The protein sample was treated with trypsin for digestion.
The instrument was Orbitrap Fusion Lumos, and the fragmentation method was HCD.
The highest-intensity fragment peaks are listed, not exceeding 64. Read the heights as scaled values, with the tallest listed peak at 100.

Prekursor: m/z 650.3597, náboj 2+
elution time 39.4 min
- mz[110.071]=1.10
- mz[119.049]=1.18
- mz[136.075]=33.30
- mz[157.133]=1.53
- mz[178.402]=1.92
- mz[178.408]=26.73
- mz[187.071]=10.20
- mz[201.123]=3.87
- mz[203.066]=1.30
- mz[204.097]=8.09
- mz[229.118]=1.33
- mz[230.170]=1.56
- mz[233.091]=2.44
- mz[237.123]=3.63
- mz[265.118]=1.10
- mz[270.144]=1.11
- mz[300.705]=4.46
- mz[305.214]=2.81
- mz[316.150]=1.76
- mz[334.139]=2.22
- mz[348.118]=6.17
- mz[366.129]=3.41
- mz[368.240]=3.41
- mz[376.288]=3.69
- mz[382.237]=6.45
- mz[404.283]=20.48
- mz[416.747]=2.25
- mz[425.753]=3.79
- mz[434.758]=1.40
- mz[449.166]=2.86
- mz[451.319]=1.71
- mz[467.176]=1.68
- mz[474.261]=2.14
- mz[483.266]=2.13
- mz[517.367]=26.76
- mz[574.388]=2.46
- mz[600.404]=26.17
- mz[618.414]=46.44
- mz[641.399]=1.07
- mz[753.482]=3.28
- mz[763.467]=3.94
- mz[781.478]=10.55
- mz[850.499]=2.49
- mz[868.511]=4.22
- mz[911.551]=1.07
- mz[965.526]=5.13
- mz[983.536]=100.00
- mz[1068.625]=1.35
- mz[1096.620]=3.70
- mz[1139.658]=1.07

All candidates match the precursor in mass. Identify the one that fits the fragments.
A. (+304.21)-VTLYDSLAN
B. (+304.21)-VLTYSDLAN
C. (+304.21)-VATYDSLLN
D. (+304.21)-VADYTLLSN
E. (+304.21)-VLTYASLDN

B

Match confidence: confident, 99%
Fragment assignments:
mz,ion
204.097,y2
404.283,b1
517.367,b2
618.414,b3
781.478,b4
868.511,b5
983.536,b6
1096.620,b7
187.071,y2-NH3
600.404,b3-H2O
763.467,b4-H2O
850.499,b5-H2O
965.526,b6-H2O
376.288,a1
753.482,a4
1068.625,a7
201.123,int. DL-CO
203.066,int. SD
229.118,int. DL
237.123,int. TY-CO
265.118,int. TY
316.150,int. SDL
348.118,int. YSD-H2O
366.129,int. YSD
467.176,int. TYSD
136.075,Y immonium
305.214,intact tag